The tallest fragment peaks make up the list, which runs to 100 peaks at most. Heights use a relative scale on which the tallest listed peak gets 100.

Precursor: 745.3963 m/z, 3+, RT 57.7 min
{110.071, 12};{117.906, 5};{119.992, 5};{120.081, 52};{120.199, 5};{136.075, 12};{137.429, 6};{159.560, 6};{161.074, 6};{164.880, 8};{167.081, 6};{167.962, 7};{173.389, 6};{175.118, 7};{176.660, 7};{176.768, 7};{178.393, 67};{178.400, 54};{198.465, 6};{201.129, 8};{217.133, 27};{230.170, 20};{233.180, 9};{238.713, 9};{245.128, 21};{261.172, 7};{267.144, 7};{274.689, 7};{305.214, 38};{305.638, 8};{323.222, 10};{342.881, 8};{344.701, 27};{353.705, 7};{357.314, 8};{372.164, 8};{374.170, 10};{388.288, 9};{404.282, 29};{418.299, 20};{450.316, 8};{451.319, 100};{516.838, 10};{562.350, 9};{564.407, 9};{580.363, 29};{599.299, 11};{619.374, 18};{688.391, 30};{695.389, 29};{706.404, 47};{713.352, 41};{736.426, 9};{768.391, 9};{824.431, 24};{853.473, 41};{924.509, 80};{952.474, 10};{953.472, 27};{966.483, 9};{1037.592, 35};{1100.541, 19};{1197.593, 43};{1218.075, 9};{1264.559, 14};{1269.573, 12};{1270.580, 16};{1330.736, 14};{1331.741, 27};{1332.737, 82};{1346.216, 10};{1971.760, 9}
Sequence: (tmtpro)-VTNSFALPFEEDEK(tmtpro)
Confidence in the match: 0.90
Mods: a TMTpro tag on the N-terminus and a TMTpro tag on K14
Precursor mass error: -4.2 ppm
Explained intensity: 51%
Bonds covered: 12 of 13
Protein's organism: Saccharomyces cerevisiae
Labelled peaks:
120.081	imm. F
217.133	internal PF-28
245.128	internal PF
305.214	intact tag
374.170	internal PFE
404.282	b1
451.319	y1
562.350	y2-18
580.363	y2
599.299	y7(2+)
619.374	b3
688.391	b4-18
695.389	y3
706.404	b4
824.431	y4
853.473	b5
924.509	b6
953.472	y5
1037.592	b7
1100.541	y6
1197.593	y7

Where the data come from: Organism(s): Saccharomyces cerevisiae. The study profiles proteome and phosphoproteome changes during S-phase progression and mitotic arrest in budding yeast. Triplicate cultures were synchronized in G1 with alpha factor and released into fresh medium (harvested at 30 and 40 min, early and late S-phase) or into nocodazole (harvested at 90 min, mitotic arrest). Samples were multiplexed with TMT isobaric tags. Recorded for this sample: strain: W303; material: cells; genotype: wild type; medium: YEPD (yeast extract, peptone, glucose); method: TMT isobaric labelling. Protein cleavage by trypsin. Dissociation method: HCD.